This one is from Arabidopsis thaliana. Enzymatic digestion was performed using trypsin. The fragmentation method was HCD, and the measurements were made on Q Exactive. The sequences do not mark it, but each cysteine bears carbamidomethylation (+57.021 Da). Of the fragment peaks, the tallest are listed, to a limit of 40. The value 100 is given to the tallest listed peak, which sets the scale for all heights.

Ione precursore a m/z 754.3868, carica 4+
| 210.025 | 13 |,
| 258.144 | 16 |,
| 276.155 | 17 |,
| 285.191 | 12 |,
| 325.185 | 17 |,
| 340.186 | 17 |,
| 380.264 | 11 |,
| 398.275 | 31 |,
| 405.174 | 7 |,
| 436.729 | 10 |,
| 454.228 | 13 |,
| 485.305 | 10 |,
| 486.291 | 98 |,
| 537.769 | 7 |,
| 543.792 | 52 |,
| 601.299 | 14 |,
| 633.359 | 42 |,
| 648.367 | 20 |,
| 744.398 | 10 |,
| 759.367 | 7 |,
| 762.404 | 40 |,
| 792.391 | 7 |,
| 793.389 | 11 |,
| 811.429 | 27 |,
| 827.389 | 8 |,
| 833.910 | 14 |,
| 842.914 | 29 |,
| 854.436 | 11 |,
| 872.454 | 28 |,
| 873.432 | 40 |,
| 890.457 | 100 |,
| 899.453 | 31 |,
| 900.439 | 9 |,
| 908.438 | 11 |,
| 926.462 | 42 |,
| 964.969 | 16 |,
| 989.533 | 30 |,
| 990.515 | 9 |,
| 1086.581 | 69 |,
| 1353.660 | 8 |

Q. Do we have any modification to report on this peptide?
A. No reportable modification.

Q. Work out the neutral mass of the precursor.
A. Mass (neutral) 3013.518 Da, computed as (m/z − 1.00728) × 4.

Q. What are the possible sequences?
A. {"VGKISYYDPDSKMVTLMPVQEFPIEK": "99%"}

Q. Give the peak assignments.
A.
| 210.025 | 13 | n/a,
| 258.144 | 16 | y2-H2O,
| 276.155 | 17 | y2,
| 285.191 | 12 | b3,
| 325.185 | 17 | internal-PVQ,
| 340.186 | 17 | internal-PIE,
| 380.264 | 11 | b4-H2O,
| 398.275 | 31 | b4,
| 405.174 | 7 | internal-QEF,
| 436.729 | 10 | y7-H2O^2,
| 454.228 | 13 | internal-PVQE,
| 485.305 | 10 | b5,
| 486.291 | 98 | y4,
| 537.769 | 7 | n/a,
| 543.792 | 52 | y9^2,
| 601.299 | 14 | internal-PVQEF,
| 633.359 | 42 | y5,
| 648.367 | 20 | b6,
| 744.398 | 10 | y6-H2O,
| 759.367 | 7 | n/a,
| 762.404 | 40 | y6,
| 792.391 | 7 | b14^2,
| 793.389 | 11 | n/a,
| 811.429 | 27 | b7,
| 827.389 | 8 | n/a,
| 833.910 | 14 | b15-H2O^2,
| 842.914 | 29 | b15^2,
| 854.436 | 11 | n/a,
| 872.454 | 28 | y7-H2O,
| 873.432 | 40 | y7-NH3,
| 890.457 | 100 | y7,
| 899.453 | 31 | b16^2,
| 900.439 | 9 | n/a,
| 908.438 | 11 | b8-H2O,
| 926.462 | 42 | b8,
| 964.969 | 16 | b17^2,
| 989.533 | 30 | y8,
| 990.515 | 9 | n/a,
| 1086.581 | 69 | y9,
| 1353.660 | 8 | b12